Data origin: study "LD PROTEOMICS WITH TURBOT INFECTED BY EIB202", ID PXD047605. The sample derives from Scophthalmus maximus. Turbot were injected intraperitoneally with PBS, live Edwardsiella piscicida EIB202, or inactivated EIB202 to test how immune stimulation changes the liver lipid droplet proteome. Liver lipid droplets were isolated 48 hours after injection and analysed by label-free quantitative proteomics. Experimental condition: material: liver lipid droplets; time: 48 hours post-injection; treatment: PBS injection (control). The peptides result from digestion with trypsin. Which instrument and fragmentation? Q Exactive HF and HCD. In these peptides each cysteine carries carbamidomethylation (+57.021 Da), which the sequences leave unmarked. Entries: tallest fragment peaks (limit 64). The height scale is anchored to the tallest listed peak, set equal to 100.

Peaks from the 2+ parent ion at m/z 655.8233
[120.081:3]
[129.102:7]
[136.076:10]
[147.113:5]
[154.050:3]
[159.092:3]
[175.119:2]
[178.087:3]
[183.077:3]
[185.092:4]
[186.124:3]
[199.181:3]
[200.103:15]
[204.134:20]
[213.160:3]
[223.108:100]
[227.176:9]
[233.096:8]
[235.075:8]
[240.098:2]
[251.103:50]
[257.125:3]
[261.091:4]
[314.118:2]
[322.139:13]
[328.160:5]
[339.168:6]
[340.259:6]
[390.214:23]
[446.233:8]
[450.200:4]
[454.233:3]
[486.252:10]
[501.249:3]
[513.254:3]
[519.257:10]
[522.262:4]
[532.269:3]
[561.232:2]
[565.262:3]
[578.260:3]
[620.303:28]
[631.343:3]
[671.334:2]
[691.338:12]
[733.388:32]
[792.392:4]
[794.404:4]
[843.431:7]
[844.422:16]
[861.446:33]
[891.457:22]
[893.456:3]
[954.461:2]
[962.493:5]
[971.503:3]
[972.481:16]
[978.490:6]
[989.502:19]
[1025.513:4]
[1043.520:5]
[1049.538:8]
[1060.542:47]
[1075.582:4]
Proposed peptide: SYAQQLTEWGK
P(correct): 99%
Calculated monoisotopic mass: 1309.6303 Da; Mass error: +1.4 ppm; Bonds covered: 9 of 10; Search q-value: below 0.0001; From protein: Protein kinase C and casein kinase substrate in neurons 2 (PACSIN2, A0A8D2ZP16); Residues: 53-63; Order not shown by the fragments: S1-Y2
Peaks accounted for: y1 147.113, y2 204.134, y3 390.214, y4 519.257, y5 620.303, y6 733.388, y7 861.446, y8 989.502, y9 1060.542, b2 251.103, b3 322.139, b4 450.200, b5 578.260, b6 691.338, b7 792.392, y1-H2O 129.102, y2-H2O 186.124, y4-H2O 501.249, y7-H2O 843.431, y7-NH3 844.422, y8-H2O 971.503, y8-NH3 972.481, y8-H2O^2 486.252, y9-NH3 1043.520, y9-NH3^2 522.262, b5-NH3 561.232, a2 223.108, internal AQ 200.103, internal QQ 257.125, internal AQQ 328.160, imm. Y 136.076, imm. W 159.092